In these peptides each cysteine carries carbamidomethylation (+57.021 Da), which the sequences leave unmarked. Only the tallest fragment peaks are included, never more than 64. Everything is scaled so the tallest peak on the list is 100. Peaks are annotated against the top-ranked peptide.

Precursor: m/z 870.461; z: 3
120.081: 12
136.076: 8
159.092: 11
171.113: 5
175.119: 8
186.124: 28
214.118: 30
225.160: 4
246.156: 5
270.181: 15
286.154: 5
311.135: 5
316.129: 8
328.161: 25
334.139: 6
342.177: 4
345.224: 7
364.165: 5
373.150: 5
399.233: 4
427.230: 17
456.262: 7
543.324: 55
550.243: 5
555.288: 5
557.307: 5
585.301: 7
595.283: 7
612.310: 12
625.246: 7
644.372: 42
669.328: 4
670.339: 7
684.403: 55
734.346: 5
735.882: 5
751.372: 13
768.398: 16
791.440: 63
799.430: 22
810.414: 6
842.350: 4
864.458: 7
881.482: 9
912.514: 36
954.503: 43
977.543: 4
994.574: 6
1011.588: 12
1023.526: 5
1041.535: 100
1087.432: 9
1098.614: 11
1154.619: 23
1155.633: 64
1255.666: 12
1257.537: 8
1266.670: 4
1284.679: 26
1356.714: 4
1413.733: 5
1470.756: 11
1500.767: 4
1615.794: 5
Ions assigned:
175.119  y1+
246.156  y2+
543.324  y5+
644.372  y6+
791.440  y7+
954.503  y8+
1041.535  y9+
1154.619  y10+
1255.666  y11+
1356.714  y12+
1413.733  y13+
1500.767  y14+
1615.794  y15+
214.118  b2+
328.161  b3+
427.230  b4+
612.310  b6+
669.328  b7+
768.398  b8+
881.482  b9+
994.574  b10+
1023.526  y9-H2O+
311.135  b3-NH3+
595.283  b6-NH3+
751.372  b8-NH3+
977.543  b10-NH3+
186.124  a2+
399.233  a4+
864.458  precursor-H2O+++
270.181  internal GVL
342.177  internal VNAG
120.081  F immonium
136.076  Y immonium
Peptide candidates:
1. NVNVNAGVLLDSGTTISYFTPSIAR [99%]
Theoretical neutral mass: 2608.3497 Da; Explained intensity: 61%; Protein match: Secreted aspartic protease 6 (SAP6, Q5AC08); Organism: Candida albicans

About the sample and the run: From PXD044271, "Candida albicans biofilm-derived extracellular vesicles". The sample material stems from Candida albicans. Sample conditions: strain: SC5314; material: biofilm-derived extracellular vesicles; medium: RPMI 1640 with HEPES; time: 48 h biofilm growth. Enzyme: trypsin. Instrument for these spectra: Q Exactive HF.